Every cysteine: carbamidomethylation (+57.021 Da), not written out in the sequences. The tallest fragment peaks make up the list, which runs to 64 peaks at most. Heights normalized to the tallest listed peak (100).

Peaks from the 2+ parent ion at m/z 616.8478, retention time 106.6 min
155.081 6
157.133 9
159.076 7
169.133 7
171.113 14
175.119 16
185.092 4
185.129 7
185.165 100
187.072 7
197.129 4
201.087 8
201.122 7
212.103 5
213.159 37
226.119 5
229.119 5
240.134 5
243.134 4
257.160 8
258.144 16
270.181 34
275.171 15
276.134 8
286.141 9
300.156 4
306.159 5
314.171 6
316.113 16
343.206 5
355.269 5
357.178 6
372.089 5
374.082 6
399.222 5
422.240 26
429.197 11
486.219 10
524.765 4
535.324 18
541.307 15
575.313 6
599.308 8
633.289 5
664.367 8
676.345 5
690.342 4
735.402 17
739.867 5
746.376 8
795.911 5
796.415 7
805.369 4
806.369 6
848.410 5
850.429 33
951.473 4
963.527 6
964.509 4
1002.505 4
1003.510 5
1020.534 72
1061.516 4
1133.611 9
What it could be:
1) VLGLDAELFQK [99%]
Mods: none
Elemental formula: C57H93N13O17
Backbone bonds with an ion: 9 of 10
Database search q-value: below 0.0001
Protein match: DUF2326 domain-containing protein (SPO1235, Q5LU23)
Location: 187-197
Protein's organism: Ruegeria pomeroyi
Precursor neutral mass: 1231.681 Da
Stretches of unproven order: Q10-K11
Peak identities: internal-DA-CO (159.076), internal-LG (171.113), a(2) (185.165), internal-DA (187.072), internal-AE (201.087), internal-LD-CO (201.122), b(2) (213.159), internal-LD (229.119), internal-EL (243.134), y(2)-H2O (257.160), y(2)-NH3 (258.144), b(3) (270.181), y(2) (275.171), internal-FQ (276.134), internal-GLD (286.141), internal-LDA (300.156), internal-AEL (314.171), internal-DAE (316.113), internal-GLDA (357.178), internal-LGLD (399.222), y(3) (422.240), internal-LDAE (429.197), y(4) (535.324), y(5) (664.367), y(6) (735.402), y(7) (850.429), y(9)-NH3 (1003.510), y(9) (1020.534), y(10) (1133.611)

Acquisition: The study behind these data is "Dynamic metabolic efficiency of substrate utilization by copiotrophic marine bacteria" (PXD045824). The study covers Alteromonas macleodii and Ruegeria pomeroyi DSS-3. The sample: strain: DSS-3; material: cells; medium: acetate. Cleavage enzyme: trypsin. Measured on Orbitrap Fusion.